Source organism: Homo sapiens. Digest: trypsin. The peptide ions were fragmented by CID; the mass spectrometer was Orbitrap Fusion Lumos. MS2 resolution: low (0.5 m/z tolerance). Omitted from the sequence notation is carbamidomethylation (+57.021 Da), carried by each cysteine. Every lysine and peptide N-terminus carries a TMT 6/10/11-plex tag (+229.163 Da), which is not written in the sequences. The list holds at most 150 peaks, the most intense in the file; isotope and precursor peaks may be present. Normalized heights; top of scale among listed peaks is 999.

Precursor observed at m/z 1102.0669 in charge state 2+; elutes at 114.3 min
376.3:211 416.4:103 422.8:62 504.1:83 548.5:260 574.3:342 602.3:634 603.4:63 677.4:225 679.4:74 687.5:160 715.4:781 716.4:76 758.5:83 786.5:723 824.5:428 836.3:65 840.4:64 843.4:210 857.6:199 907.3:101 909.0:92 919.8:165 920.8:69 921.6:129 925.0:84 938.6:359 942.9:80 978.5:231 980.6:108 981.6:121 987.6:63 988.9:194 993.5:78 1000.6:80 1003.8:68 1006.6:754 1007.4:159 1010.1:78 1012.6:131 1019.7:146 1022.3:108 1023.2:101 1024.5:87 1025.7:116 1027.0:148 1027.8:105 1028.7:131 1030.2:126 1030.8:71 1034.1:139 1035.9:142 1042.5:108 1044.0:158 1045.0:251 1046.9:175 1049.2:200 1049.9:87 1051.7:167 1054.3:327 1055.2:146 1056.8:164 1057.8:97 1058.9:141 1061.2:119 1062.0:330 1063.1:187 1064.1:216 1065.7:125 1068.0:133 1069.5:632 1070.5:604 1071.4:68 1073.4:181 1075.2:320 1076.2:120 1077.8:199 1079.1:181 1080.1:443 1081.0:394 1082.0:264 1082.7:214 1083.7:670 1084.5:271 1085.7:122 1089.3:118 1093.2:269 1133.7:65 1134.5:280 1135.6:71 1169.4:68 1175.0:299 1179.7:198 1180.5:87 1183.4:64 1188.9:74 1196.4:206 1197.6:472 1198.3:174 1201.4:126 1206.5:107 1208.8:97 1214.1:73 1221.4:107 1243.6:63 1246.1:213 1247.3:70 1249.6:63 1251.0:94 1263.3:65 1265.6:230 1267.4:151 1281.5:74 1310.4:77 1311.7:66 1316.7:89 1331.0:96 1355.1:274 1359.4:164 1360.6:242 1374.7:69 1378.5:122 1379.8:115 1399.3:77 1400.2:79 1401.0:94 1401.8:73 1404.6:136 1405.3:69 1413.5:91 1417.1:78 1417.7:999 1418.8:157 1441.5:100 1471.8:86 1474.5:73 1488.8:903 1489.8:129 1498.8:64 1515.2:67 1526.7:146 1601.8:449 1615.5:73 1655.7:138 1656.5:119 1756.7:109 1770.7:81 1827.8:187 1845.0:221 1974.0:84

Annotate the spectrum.
ion	m/z
y1 +K	376.3
y3 +TA	548.5
y4 +E	677.4
y5 +F	824.5
y6 +N	938.6
y7 +M	1069.5
y8 +Q	1197.6
y9 +Y	1360.6
y10 +G	1417.7
y11 +A	1488.8
y12 +L	1601.8
y14 +GW	1845.0
b2 +EG	416.4
b3 +W	602.3
b4 +L	715.4
b5 +A	786.5
b6 +G	843.4
b7 +Y	1006.6
b8 +Q	1134.5
b9 +M	1265.6
b11 +NF	1526.7
b12 +E	1655.7
b14 +TA	1827.8
a3	574.3
a5	758.5
a7	978.5
a11	1498.8
precursor-H2O++	1093.2
b3 M+1	603.4
b4 M+1	716.4
b7 M+1	1007.4
b8 M+1	1135.6
y10 M+1	1418.8
y11 M+1	1489.8
b12 M+1	1656.5

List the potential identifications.
EGWLAGYQMNFETAK
Assignment confidence: 99%

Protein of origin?
Non-selective voltage-gated ion channel VDAC1 (VDAC1, P21796), residues 147 to 161.

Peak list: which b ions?
b2, b3, b4, b5, b6, b7, b8, b9, b11, b12 and b14.

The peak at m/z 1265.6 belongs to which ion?
m/z 1265.6 is due to b9, that is, the first 9 residues (EGWLAGYQM), charge 1+.